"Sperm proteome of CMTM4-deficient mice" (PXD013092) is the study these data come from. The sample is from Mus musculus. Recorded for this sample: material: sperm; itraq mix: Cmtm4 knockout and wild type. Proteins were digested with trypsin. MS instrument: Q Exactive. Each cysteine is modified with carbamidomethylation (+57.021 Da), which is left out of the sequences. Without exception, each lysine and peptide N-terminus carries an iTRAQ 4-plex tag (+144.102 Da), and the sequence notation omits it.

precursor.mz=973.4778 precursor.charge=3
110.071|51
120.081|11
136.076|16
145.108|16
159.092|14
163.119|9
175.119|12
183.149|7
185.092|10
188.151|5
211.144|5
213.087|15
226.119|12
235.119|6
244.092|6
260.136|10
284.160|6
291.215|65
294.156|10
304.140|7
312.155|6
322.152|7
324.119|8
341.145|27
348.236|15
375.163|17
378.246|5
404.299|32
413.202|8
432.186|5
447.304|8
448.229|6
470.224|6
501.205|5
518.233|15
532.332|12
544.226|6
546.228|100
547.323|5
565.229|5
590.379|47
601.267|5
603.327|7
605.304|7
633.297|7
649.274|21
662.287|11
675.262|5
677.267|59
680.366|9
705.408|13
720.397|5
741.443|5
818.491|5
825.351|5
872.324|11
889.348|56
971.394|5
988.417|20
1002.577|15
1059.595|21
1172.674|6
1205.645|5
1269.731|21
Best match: DDGNMPDVPSHPQDPLGPSLDWLK
Assignment confidence: very high, 99%
Alternatives: -
Elemental formula: C123[13C]6H196N32[15N]2O41S
Calculated monoisotopic mass: 2917.4160 Da
Backbone bonds with an ion: 16 of 23
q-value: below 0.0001
Protein: NADH dehydrogenase [ubiquinone] 1 alpha subcomplex subunit 3 (Ndufa3, Q9CQ91)
Protein positions: 59-82
Observed mass: 2917.412 Da
Order not fixed by the main ion series: P6-D7, P9-D14, P18-S19
Labelled peaks: 110.071 immonium H, 145.108 cleaved tag, 159.092 immonium W, 183.149 int. PL-CO, 185.092 int. PS, 211.144 int. PL, 213.087 int. PD, 226.119 int. PQ, 235.119 int. HP, 244.092 int. QD, 260.136 b1, 284.160 int. VPS, 291.215 y1, 304.140 int. PSH-H2O, 312.155 int. PDV, 322.152 int. PSH, 341.145 int. PQD, 375.163 b2, 404.299 y2, 413.202 int. PSLD, 432.186 b3, 518.233 a4, 546.228 b4, 590.379 y3, 633.297 int. PDVPSH, 649.274 a5, 662.287 int. PSHPQD, 677.267 b5, 705.408 y4, 818.491 y5, 825.351 b14 2+, 872.324 b7-NH3, 889.348 b7, 971.394 b8-NH3, 988.417 b8, 1002.577 y7, 1059.595 y8, 1172.674 y9, 1269.731 y10